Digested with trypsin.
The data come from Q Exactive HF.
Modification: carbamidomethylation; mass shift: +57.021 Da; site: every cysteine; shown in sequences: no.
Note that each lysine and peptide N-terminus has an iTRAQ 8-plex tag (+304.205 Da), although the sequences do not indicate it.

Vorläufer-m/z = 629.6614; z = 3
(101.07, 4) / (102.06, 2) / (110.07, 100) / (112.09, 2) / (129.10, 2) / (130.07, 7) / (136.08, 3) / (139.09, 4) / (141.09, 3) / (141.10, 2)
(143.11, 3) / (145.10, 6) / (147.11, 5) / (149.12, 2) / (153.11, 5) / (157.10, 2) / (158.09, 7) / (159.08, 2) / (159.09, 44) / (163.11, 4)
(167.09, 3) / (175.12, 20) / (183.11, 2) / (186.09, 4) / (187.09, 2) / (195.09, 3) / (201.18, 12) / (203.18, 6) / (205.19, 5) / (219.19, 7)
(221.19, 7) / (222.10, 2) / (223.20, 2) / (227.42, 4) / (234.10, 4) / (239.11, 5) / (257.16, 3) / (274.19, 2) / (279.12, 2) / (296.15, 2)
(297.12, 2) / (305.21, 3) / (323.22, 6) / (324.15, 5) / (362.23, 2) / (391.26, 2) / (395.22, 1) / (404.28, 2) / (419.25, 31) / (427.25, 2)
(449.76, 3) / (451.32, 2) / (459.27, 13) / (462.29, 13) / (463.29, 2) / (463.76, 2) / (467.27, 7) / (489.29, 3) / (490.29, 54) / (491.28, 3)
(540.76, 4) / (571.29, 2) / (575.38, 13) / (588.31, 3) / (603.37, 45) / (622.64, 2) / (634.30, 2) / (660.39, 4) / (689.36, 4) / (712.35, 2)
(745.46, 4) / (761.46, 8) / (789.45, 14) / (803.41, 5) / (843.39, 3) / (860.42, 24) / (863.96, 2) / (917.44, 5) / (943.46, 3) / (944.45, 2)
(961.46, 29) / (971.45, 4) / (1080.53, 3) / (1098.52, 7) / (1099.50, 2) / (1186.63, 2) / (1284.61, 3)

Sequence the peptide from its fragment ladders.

Precursor (3+) at m/z 629.6614: neutral mass 1885.962 Da.

The y series goes from the C-terminus, and its starting value is water plus a proton (19.018):
y1 175.12: +156.10 = R
y2 274.19: +99.07 = V
y4 459.27: +185.08 = a gap consistent with A + N, or G + Q
y5 588.31: +129.04 = E
y6 689.36: +101.05 = T
y7 803.41: +114.05 = N
y8 860.42: +57.01 = G
y9 961.46: +101.04 = T
y10 1098.52: +137.06 = H
y11 1284.61: +186.09 = W
Whole peptide (MH+) minus the last y ion: 602.36 = an unread stretch

b series, N-terminal residue first, counted from a proton (1.007):
b1 419.25: +418.24 = N with the terminal +304.21
b2 490.29: +71.04 = A
b3 603.37: +113.08 = L/I
b4 789.45: +186.08 = W

These steps get as far as NALWHTGNTE<185.08>VR, leaving the gaps open. L = Leu or Ile.

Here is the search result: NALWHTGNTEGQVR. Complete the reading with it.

185.08 Da is GQ, whose residues add up to 185.080.
Peptide mass: 1885.970 Da (calculated).

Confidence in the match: near certain, 99%
Peak identities:
* 175.12 = y(1)
* 274.19 = y(2)
* 459.27 = y(4)
* 588.31 = y(5)
* 689.36 = y(6)
* 803.41 = y(7)
* 860.42 = y(8)
* 961.46 = y(9)
* 1098.52 = y(10)
* 1284.61 = y(11)
* 419.25 = b(1)
* 490.29 = b(2)
* 603.37 = b(3)
* 789.45 = b(4)
* 463.76 = b(5)²⁺
* 158.09 = y(1)-NH3
* 257.16 = y(2)-NH3
* 571.29 = y(5)-NH3
* 843.39 = y(8)-NH3
* 943.46 = y(9)-H2O
* 944.45 = y(9)-NH3
* 1080.53 = y(10)-H2O
* 540.76 = y(10)-H2O²⁺
* 634.30 = y(11)-NH3²⁺
* 391.26 = a(1)
* 462.29 = a(2)
* 575.38 = a(3)
* 761.46 = a(4)
* 159.08 = int(TG)
* 186.09 = int(GQ)
* 239.11 = int(HT)
* 324.15 = int(WH)
* 101.07 = immonium Q
* 102.06 = immonium E
* 110.07 = immonium H
* 112.09 = immonium R-NH3
* 159.09 = immonium W
* 305.21 = whole tag